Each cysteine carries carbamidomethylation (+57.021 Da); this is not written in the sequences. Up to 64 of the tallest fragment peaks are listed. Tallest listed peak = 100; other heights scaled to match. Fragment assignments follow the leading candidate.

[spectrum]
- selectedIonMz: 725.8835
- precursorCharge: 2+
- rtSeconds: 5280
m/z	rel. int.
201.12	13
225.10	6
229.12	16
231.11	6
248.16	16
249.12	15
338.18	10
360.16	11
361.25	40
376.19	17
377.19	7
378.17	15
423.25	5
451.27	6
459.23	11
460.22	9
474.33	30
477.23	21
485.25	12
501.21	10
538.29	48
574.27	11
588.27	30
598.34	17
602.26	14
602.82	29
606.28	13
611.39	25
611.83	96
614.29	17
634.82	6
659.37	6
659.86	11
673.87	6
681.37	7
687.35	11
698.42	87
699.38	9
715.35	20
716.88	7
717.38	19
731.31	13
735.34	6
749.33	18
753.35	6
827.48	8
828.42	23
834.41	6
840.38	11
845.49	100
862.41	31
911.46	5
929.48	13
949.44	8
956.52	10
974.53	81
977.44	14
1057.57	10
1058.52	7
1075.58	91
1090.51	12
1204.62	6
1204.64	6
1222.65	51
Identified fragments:
248.16: y2 +TK
361.25: y3 +L
474.33: y4 +I
611.39: y5 +H
698.42: y6 +S
845.49: y7 +F
423.25: y7 2+
974.53: y8 +E
1075.58: y9 +T
538.29: y9 2+
1222.65: y10 +F
611.83: y10 2+
229.12: b2 +DI
376.19: b3 +F
477.23: b4 +T
606.28: b5 +E
753.35: b6 +F
840.38: b7 +S
977.44: b8 +H
1090.51: b9 +I
827.48: y7-H2O
956.52: y8-H2O
1057.57: y9-H2O
1204.64: y10-H2O
602.82: y10-H2O 2+
659.37: y11-H2O 2+
659.86: y11-NH3 2+
459.23: b4-H2O
588.27: b5-H2O
735.34: b6-H2O
201.12: a2
949.44: a8
716.88: precursor-H2O 2+
225.10: int SH
231.11: int FT-H2O
249.12: int FT
338.18: int SHI
378.17: int FTE
451.27: int SHIL
485.25: int FSHI
501.21: int EFSH
Potential peptides: {"DIFTEFSHILTK": "almost certain"}
PTMs: none
Elemental formula: C68H103N15O20
Matched intensity: 78%
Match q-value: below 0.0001
Order taken from the database: D1-I2, T11-K12

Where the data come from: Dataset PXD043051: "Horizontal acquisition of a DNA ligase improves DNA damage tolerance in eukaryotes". The material is from Adineta vaga. Recorded for this sample: material: whole animal soluble protein extract. Proteins were cut into peptides with trypsin. Instrument: timsTOF Pro.